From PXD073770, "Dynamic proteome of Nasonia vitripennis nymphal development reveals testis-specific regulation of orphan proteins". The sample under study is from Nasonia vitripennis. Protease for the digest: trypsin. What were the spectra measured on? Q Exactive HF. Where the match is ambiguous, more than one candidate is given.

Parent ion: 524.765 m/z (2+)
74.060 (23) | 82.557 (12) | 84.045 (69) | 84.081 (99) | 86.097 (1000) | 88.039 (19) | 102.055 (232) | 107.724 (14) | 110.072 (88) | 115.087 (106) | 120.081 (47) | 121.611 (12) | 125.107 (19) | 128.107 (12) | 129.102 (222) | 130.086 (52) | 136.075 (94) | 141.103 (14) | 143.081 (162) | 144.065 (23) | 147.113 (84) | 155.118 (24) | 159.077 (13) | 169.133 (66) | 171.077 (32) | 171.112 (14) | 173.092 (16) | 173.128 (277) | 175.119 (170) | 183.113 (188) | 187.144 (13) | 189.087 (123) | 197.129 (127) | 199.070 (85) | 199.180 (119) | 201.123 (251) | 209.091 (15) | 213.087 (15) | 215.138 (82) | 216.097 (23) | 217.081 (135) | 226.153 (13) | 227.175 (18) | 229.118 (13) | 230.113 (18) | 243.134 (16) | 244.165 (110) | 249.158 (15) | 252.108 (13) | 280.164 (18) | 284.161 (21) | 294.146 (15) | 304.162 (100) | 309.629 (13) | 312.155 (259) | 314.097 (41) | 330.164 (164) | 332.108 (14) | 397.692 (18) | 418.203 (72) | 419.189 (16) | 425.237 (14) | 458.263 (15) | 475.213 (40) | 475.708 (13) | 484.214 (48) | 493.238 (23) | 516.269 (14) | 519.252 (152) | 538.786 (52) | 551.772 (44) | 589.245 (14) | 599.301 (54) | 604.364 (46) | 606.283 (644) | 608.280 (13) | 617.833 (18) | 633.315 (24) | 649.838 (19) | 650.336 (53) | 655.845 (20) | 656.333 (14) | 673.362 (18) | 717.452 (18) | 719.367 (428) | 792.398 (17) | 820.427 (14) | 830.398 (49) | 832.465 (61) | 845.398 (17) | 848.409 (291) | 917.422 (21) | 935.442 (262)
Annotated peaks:
* 74.06 = imm(T)
* 84.05 = imm(E-H2O)
* 86.10 = imm(L/I)
* 102.06 = imm(E)
* 171.08 = int ST-H2O
* 173.13 = a2
* 175.12 = y1
* 183.11 = b2-H2O
* 189.09 = int ST
* 199.07 = int SE-H2O
* 201.12 = b2
* 215.14 = int EL-CO
* 216.10 = int TN
* 217.08 = int SE
* 243.13 = int EL
* 304.16 = y2
* 312.16 = b3-H2O
* 330.16 = b3
* 418.20 = y3
* 425.24 = b4-H2O
* 519.25 = y4
* 606.28 = y5
* 719.37 = y6
* 830.40 = y7-H2O
* 848.41 = y7
* 935.44 = y8
Peptide candidates:
1. LSELSTNER (0.99)
Formula: C42H73N13O18
Matched intensity: 67%
Backbone bonds with an ion: 8 of 8
Neutral mass: 1047.515 Da
Residues the ladder does not order: none